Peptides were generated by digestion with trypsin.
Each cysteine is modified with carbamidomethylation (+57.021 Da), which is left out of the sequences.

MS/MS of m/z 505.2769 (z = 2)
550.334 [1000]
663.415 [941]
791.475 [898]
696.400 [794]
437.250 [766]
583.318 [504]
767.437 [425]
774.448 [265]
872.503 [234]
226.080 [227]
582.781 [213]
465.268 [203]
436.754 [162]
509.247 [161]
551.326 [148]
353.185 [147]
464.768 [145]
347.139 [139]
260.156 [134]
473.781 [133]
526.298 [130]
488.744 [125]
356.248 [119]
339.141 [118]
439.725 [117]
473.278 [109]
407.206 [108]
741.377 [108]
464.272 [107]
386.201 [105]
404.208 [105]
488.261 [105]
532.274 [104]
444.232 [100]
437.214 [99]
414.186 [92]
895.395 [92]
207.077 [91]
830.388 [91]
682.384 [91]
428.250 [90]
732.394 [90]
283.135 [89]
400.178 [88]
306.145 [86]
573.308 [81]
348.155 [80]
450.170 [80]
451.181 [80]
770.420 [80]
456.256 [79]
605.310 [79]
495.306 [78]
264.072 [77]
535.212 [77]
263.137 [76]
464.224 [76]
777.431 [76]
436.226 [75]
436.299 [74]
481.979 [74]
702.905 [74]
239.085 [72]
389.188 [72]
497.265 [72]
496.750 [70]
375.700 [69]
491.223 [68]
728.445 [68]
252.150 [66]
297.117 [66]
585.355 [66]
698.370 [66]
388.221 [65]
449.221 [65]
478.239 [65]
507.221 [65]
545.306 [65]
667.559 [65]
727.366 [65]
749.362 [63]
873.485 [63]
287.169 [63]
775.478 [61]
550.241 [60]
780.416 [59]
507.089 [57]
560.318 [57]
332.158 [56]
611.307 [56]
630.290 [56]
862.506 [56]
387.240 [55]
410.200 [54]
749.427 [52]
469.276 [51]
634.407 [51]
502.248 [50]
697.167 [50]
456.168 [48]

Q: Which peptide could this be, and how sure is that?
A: M(ox)AQLIYVR [firm]

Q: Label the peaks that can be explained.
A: 437.250 = y3 | 550.334 = y4 | 663.415 = y5 | 791.475 = y6 | 862.506 = y7 | 347.139 = b3 | 573.308 = b5 | 774.448 = y6-NH3 | 473.278 = precursor-CH4SO++

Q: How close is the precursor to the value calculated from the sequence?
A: A theoretical m/z of 505.2786 puts the error at -3.4 ppm.

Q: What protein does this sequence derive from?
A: Lipid droplet organization protein LDO16 (LDO16, P40219), residues 54 to 61; the same sequence is also encoded elsewhere (other genes: 1).

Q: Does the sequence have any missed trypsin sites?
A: Missed cleavages: none.

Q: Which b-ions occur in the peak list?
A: b3 and b5.